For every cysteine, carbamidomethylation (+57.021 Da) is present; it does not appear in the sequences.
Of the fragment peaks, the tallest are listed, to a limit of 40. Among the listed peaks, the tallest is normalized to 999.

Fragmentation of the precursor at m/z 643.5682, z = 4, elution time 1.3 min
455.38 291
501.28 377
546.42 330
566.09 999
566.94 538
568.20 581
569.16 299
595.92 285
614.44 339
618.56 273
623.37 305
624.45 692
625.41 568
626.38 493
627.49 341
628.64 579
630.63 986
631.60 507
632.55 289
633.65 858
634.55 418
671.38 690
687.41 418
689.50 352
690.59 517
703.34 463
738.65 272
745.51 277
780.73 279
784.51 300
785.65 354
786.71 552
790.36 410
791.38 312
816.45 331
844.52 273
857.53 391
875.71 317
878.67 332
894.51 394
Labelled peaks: 501.28 y(3) | 614.44 y(4) | 671.38 y(5) | 784.51 y(6) | 894.51 b(16)²⁺
Matches:
1. IVGSPDLKPETSESW[+31.9898]ELGLYYR (0.35)
Neutral mass: 2570.244 Da

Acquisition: For digestion, trypsin was used. Recorded on LTQ Orbitrap Velos. Low-resolution MS/MS; allow 0.5 m/z on fragment masses.